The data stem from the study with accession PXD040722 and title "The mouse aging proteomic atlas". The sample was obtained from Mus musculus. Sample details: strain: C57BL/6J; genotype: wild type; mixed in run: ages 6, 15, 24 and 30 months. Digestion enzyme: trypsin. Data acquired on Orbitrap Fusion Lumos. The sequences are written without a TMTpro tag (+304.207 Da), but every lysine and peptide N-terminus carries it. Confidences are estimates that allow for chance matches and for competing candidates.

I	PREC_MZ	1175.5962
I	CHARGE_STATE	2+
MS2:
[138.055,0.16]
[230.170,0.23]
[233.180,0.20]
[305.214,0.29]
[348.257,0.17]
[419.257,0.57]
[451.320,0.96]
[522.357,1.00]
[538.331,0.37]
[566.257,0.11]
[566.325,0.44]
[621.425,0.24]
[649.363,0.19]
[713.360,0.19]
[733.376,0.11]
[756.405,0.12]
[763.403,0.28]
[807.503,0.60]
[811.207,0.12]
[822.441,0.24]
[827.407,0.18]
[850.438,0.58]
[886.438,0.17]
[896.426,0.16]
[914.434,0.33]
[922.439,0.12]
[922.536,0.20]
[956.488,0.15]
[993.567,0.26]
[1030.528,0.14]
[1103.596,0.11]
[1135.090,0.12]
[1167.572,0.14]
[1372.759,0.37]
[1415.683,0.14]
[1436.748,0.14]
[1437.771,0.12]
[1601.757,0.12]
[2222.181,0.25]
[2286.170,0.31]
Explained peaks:
| m/z | ion |
|---|---|
| 451.320 | y1 +K |
| 522.357 | y2 +A |
| 621.425 | y3 +V |
| 807.503 | y4 +W |
| 922.536 | y5 +D |
| 993.567 | y6 +A |
| 1436.748 | y10 |
| 419.257 | b1 +N |
| 566.325 | b2 +F |
| 713.360 | b3 +M(ox) |
| 827.407 | b4 +N |
| 914.434 | b5 +S |
| 1372.759 | y10-CH4SO |
| 649.363 | b3-CH4SO |
| 763.403 | b4-CH4SO |
| 850.438 | b5-CH4SO |
| 896.426 | b5-H2O |
| 538.331 | a2 |
| 886.438 | a5 |
| 305.214 | intact tag |
Sequence: NFM(ox)NSPM(ox)AQADWVAK, 0.99
Modifications: oxidation on M3 and oxidation on M7
Elemental formula: C91[13C]14H162N22[15N]4O30S2
Monoisotopic mass: 2349.1743 Da
Error: +1.5 ppm
Protein's organism: Mus musculus
Measured neutral mass: 2349.178 Da